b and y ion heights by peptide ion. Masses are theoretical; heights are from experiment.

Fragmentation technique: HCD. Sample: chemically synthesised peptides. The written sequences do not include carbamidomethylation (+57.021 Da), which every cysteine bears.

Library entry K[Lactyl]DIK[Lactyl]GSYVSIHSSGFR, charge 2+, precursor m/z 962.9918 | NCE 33
175.119 73 y1
316.150 549 b2
322.187 13 y2
379.209 48 y3
429.234 456 b3
466.241 108 y4
553.273 235 y5
629.350 95 b4
648.820 26 y12++
686.372 18 b5
690.332 335 y6
748.878 75 y13++
773.404 22 b6
803.416 106 y7
805.420 45 y14++
862.934 14 y15++
890.448 412 y8
936.467 15 b7
989.516 233 y9
1035.536 15 b8
1152.580 217 y10
1239.612 237 y11
1296.633 999 y12
1372.711 26 b11
1496.749 411 y13
1609.833 55 y14
1724.860 40 y15

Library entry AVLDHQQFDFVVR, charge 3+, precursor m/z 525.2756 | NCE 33
171.113 722 b2
175.119 912 y1
274.187 308 y2
373.256 355 y3
396.704 34 b7++
520.324 991 y4
588.301 885 y9++
635.351 679 y5
645.815 293 y10++
702.357 733 y11++
751.891 95 y12++
782.420 679 y6
792.400 181 b7
910.478 999 y7
1038.537 825 y8
1175.596 82 y9

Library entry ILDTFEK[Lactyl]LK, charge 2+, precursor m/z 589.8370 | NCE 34
147.113 121 y1
227.175 230 b2
260.197 66 y2
342.202 65 b3
443.250 39 b4
460.313 200 y3
589.356 236 y4
719.361 17 b6
736.424 142 y5
837.472 334 y6
919.477 17 b7
952.499 999 y7
1065.583 345 y8

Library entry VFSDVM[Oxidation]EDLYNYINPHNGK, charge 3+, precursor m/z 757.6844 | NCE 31
147.113 648 y1
204.134 94 y2
247.144 422 b2
318.177 364 y3
390.212 59 y7++
455.236 433 y4
552.289 999 y5
610.296 50 y10++
666.332 300 y6
695.307 22 b6
779.416 678 y7
862.391 27 y14++
911.925 33 y15++
939.376 49 b8
942.479 392 y8
1012.955 39 y17++
1034.459 16 b17++
1052.460 12 b9
1056.522 332 y9
1219.585 237 y10
1332.670 45 y11
1447.696 33 y12
1723.774 77 y14

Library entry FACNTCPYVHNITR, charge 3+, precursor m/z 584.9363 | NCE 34
175.119 290 y1
219.113 171 b2
276.167 37 y2
320.680 114 y5++
379.143 58 b3
389.251 58 y3
451.746 52 y7++
500.272 375 y8++
503.294 227 y4
580.287 139 y9++
640.353 490 y5
687.833 34 y11++
739.421 223 y6
767.848 65 y12++
803.367 51 y13++
902.484 150 y7
999.537 999 y8
1159.568 182 y9
1260.615 75 y10

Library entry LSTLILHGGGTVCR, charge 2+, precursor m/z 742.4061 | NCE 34
175.119 158 y1
201.123 58 b2
302.171 233 b3
335.150 40 y2
415.255 280 b4
422.198 318 y8++
434.218 26 y3
478.740 71 y9++
528.339 141 b5
535.282 53 y10++
591.824 54 y11++
592.287 31 y5
641.423 17 b6
642.348 50 y12++
649.309 156 y6
685.864 42 y13++
706.330 891 y7
778.482 50 b7
835.504 16 b8
843.389 999 y8
956.473 816 y9
1069.557 317 y10
1182.641 56 y11
1283.689 34 y12
1370.721 11 y13

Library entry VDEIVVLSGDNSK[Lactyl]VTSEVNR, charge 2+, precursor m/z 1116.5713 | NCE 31
175.119 183 y1
215.103 168 b2
289.162 158 y2
344.145 669 b3
388.230 203 y3
457.229 999 b4
517.273 146 y4
556.298 976 b5
604.305 313 y5
655.366 418 b6
689.334 6 y12++
705.353 675 y6
768.450 148 b7
789.392 24 y14++
804.421 262 y7
838.926 36 y15++
855.482 28 b8
972.494 30 b18++
1004.537 72 y8
1091.569 98 y9
1141.573 8 b11
1205.612 136 y10
1228.606 20 b12
1320.639 112 y11
1377.661 537 y12
1428.722 40 b13
1464.693 853 y13
1527.790 15 b14
1577.777 427 y14
1676.845 217 y15
1775.913 83 y16
1844.912 3 b17

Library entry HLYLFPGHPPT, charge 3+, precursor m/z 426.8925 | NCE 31
120.066 12 y1
207.610 10 b3++
217.118 275 y2
226.119 34 y4++
251.150 466 b2
303.156 295 y6++
314.171 999 y3
376.690 6 y7++
386.213 2 b6++
414.214 419 b3
451.230 106 y4
508.251 64 y5
527.298 679 b4
605.304 976 y6
674.366 237 b5

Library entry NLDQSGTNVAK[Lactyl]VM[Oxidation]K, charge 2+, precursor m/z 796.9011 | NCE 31
147.113 186 y1
228.134 999 b2
294.148 469 y2
343.161 365 b3
393.217 398 y3
471.220 48 b4
558.252 79 b5
561.795 11 y10++
593.333 250 y4
615.273 11 b6
664.370 396 y5
716.321 17 b7
739.880 7 y13++
763.438 127 y6
830.364 13 b8
877.481 116 y7
929.432 33 b9
978.529 94 y8
1000.469 20 b10
1035.550 248 y9
1122.582 362 y10
1200.585 8 b11
1250.641 64 y11
1299.654 4 b12
1365.668 210 y12

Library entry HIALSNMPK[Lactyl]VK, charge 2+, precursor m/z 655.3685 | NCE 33
147.113 388 y1
246.181 75 y2
251.150 818 b2
322.187 165 b3
435.271 73 b4
446.297 34 y3
543.350 814 y4
636.346 54 b6
674.391 88 y5
767.387 181 b7
788.433 76 y6
875.466 234 y7
988.550 233 y8
1059.587 999 y9
1064.556 82 b9
1172.671 207 y10

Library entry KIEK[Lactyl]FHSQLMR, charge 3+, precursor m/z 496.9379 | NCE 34
175.119 461 y1
306.159 114 y2
371.229 31 b3
386.200 233 y6++
419.243 137 y3
428.240 24 b6++
459.734 109 y7++
471.756 25 b7++
547.302 222 y4
559.792 300 y8++
571.345 30 b4
624.314 347 y9++
634.334 999 y5
680.856 343 y10++
718.413 51 b5
771.393 572 y6
918.461 519 y7
1118.578 141 y8
1247.620 41 y9

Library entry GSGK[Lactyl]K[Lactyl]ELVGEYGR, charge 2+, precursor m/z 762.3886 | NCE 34
145.061 115 b2
175.119 714 y1
232.140 129 y2
395.204 264 y3
402.198 69 b4
581.268 999 y5
680.336 505 y6
793.420 508 y7
844.441 101 b7
922.463 663 y8
1122.579 547 y9

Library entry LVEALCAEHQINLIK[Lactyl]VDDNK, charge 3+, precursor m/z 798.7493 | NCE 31
147.113 105 y1
213.160 999 b2
261.156 495 y2
342.202 279 b3
376.183 247 y3
395.701 30 y6++
413.239 264 b4
452.243 87 y7++
491.210 462 y4
508.785 10 y8++
526.324 69 b5
565.806 2 y9++
590.278 427 y5
754.907 87 y12++
790.394 581 y6
819.428 14 y13++
854.947 36 y14++
886.434 4 b8
903.478 198 y7
934.962 10 y15++
991.504 14 y16++
1010.033 3 b17++
1016.562 95 y8
1027.023 5 y17++
1130.605 177 y9
1151.551 2 b10
1243.689 76 y10
1264.635 1 b11
1371.748 46 y11
1508.807 57 y12
1637.849 8 y13
1708.886 6 y14
1982.001 2 y16